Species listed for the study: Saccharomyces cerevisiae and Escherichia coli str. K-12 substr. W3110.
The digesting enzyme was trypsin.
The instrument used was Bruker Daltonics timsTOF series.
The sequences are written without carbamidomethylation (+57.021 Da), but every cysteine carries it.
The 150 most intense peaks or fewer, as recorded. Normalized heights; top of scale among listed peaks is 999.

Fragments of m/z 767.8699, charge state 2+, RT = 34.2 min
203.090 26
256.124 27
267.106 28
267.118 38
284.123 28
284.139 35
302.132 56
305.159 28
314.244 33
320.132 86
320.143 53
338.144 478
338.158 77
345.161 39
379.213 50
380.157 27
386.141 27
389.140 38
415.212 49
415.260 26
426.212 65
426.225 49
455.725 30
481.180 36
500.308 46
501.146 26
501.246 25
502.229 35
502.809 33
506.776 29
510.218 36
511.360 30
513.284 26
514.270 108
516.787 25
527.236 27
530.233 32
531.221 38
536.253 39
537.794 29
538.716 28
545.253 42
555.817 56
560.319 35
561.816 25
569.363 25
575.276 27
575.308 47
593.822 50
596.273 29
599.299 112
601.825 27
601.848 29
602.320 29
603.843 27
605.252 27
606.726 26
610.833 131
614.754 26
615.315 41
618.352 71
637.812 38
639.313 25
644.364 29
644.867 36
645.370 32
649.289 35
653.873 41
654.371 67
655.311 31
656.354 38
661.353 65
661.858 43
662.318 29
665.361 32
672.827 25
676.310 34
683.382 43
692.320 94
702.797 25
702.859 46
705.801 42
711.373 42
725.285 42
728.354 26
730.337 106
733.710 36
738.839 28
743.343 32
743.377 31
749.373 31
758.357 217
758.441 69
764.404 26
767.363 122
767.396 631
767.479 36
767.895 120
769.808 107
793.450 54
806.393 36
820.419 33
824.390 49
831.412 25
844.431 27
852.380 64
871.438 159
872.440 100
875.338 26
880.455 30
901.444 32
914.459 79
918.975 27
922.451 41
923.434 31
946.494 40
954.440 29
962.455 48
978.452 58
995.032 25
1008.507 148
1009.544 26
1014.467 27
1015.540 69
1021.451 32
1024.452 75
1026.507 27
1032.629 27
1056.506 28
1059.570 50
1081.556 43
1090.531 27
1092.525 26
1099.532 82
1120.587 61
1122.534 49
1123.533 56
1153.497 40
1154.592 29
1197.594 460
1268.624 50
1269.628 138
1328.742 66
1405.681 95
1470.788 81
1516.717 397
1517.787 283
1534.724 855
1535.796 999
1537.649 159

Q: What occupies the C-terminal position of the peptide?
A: Lysine, written K.

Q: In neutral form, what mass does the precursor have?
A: Neutral mass: 1533.725 Da; formula: (m/z − 1.00728) × 2.

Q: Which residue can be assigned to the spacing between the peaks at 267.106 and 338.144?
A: Delta = 71.038; match: alanine (A) (residue mass 71.037).

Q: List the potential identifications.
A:
1. EHAPWALTDYGFK (confidence 98%)

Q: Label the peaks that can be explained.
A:
267.106: b2
320.132: b3-H2O
338.144: b3
502.229: b9-H2O++
514.270: y4
599.299: y10++
692.320: b6
730.337: y6
914.459: y8
1197.594: y10
1268.624: y11
1405.681: y12
1534.724: prec

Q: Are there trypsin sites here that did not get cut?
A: No site was missed.